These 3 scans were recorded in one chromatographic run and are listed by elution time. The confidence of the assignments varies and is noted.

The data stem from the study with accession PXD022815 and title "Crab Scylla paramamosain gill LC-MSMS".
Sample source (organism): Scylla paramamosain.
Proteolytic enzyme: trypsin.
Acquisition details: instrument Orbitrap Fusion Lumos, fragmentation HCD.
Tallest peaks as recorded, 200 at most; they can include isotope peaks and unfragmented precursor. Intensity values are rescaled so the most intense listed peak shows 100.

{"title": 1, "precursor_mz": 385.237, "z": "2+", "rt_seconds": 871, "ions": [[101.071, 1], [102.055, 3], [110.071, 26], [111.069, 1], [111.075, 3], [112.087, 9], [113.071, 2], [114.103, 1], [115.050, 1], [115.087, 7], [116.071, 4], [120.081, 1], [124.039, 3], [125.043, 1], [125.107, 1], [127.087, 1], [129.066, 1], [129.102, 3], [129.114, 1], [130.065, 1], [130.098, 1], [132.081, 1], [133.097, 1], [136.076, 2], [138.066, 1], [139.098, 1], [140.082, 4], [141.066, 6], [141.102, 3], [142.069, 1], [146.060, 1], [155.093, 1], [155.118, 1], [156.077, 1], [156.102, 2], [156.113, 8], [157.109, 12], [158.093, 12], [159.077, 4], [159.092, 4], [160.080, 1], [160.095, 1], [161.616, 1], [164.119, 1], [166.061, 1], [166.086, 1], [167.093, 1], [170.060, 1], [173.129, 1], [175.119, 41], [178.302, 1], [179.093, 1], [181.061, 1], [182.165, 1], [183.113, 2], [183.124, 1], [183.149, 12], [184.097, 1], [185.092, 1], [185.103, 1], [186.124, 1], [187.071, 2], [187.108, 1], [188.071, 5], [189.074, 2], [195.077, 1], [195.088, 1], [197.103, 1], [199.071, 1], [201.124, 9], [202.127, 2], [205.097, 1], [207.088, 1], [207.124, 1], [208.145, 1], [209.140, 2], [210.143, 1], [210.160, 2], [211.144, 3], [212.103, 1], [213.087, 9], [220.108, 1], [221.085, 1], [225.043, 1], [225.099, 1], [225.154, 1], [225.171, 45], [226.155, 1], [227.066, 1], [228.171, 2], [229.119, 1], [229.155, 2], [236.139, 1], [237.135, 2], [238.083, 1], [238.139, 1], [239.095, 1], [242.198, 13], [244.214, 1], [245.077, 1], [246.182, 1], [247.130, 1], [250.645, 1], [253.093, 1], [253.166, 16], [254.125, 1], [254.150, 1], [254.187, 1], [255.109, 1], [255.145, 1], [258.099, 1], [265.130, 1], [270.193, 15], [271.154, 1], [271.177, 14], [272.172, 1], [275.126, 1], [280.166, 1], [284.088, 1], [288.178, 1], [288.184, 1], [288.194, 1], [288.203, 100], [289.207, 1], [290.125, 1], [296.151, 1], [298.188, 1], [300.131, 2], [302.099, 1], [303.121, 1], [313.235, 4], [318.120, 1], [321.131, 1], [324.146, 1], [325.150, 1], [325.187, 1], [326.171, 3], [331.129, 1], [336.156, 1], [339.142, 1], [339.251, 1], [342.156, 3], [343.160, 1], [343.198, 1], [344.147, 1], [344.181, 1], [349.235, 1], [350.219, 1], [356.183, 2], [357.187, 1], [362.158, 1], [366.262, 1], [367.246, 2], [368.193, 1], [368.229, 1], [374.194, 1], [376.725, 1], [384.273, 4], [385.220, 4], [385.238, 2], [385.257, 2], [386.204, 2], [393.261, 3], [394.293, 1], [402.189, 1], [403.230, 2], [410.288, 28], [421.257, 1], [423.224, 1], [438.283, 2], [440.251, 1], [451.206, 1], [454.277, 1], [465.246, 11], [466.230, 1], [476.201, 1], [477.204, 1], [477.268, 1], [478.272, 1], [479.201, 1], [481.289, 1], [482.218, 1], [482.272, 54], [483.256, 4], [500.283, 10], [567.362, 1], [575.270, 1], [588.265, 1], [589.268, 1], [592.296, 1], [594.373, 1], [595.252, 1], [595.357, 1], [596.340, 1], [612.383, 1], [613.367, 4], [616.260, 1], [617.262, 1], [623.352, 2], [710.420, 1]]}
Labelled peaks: nothing assigned
Candidate peptides: none found

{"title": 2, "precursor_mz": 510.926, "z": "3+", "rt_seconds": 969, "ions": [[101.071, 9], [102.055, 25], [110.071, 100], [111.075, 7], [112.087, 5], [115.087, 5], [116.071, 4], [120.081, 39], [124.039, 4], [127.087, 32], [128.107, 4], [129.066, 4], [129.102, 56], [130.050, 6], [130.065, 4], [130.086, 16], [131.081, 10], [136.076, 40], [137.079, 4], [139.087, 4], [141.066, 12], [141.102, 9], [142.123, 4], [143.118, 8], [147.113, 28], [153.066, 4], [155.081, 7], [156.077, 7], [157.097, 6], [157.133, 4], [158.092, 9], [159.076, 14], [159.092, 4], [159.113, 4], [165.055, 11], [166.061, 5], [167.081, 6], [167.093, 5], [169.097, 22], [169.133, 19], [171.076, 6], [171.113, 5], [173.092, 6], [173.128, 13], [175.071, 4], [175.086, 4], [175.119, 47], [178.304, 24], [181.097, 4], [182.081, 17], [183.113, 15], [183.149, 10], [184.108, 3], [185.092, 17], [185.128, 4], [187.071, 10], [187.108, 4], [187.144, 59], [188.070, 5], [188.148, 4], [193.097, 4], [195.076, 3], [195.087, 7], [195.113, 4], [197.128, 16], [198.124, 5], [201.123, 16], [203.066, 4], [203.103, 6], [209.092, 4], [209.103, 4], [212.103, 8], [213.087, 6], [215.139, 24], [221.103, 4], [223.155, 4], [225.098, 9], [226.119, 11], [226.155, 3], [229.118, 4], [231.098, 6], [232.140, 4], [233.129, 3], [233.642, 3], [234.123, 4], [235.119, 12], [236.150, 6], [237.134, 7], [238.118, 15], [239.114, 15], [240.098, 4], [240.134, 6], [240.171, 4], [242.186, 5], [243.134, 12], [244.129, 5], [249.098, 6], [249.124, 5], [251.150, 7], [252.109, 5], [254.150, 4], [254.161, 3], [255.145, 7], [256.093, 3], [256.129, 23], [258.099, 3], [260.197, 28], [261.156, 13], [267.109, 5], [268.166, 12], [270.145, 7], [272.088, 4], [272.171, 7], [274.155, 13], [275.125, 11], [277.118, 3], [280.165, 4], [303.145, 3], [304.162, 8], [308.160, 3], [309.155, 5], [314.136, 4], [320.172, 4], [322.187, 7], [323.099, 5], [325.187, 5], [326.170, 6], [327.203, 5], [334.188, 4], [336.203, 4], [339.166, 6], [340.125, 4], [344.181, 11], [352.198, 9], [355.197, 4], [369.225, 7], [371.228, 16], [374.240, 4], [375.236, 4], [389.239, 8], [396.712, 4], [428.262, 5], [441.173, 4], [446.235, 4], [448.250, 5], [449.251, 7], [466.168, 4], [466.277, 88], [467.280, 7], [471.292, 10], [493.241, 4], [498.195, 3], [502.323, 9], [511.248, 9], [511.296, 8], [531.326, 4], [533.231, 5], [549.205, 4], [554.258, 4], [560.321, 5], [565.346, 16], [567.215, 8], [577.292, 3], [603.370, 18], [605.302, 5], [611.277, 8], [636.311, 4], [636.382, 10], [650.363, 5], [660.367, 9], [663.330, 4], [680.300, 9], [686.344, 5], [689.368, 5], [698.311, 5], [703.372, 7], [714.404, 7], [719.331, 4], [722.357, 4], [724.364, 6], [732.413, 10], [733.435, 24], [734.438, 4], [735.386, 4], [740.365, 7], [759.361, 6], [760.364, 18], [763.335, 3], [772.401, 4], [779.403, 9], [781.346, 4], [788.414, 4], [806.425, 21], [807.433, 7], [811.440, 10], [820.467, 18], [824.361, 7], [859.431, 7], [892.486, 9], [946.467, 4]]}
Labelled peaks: 102.06 immonium E, 110.07 immonium H, 111.08 immonium H 13C, 129.10 y1-18, 130.09 y1-17, 147.11 y1, 187.14 a2, 188.15 a2 13C, 197.13 b2-18, 215.14 b2, 242.19 y2-18, 260.20 y2, 326.17 ETI-18 internal, 334.19 b3-18, 340.13 HSD internal, 344.18 ETI internal, 352.20 b3, 371.23 y3-18, 389.24 y3, 441.17 THSD internal, 502.32 y4, 554.26 b5, 603.37 y5, 611.28 b6, 680.30 b7-18, 698.31 b7, 714.40 y6-18, 732.41 y6, 781.35 b8-18
Candidate peptides:
1. ITHSDGSTETIELK (0.99)

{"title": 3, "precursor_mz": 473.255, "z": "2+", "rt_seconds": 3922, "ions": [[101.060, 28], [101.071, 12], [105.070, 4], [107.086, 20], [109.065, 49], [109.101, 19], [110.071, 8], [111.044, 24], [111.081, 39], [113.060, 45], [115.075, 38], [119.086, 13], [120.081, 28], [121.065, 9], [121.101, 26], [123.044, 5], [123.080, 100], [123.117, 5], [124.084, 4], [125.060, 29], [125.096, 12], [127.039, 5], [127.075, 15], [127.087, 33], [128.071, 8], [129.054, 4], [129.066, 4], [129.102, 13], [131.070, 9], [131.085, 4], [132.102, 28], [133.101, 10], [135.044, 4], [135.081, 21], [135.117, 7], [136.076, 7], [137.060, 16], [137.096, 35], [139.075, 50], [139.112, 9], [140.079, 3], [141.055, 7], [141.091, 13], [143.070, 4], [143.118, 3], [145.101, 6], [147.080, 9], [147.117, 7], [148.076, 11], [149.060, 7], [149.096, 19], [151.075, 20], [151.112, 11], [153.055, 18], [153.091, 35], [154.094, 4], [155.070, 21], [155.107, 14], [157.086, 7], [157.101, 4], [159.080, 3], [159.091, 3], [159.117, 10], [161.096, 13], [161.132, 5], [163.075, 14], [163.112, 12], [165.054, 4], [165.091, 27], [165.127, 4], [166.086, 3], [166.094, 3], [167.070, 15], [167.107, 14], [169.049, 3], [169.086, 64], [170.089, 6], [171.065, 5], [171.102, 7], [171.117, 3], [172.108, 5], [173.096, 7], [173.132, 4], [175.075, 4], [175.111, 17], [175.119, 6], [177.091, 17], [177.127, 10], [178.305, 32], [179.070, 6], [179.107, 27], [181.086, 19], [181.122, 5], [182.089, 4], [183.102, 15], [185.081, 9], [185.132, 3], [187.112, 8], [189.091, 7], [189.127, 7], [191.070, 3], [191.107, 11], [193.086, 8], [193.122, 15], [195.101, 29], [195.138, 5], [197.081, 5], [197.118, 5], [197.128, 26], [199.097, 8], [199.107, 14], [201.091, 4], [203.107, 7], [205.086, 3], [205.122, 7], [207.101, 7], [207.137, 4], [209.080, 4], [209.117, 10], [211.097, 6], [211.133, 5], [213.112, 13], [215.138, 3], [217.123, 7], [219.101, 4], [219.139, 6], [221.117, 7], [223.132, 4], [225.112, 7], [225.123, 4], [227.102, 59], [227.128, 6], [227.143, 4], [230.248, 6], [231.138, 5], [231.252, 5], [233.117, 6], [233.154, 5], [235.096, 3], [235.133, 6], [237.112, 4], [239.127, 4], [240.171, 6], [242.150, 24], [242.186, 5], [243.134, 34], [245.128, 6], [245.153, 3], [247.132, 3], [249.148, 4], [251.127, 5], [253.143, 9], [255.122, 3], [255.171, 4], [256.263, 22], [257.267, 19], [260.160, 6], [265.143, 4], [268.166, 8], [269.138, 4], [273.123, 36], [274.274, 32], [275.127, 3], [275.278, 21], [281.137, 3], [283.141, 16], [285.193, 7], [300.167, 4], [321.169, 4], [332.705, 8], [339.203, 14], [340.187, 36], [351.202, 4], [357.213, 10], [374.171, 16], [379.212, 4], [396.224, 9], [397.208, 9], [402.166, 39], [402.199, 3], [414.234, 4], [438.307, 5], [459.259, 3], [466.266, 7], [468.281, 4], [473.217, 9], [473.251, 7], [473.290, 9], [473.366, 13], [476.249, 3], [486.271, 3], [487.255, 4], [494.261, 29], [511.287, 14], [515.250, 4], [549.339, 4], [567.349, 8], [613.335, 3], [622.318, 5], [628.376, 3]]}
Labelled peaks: nothing assigned
Candidate peptides: no confident match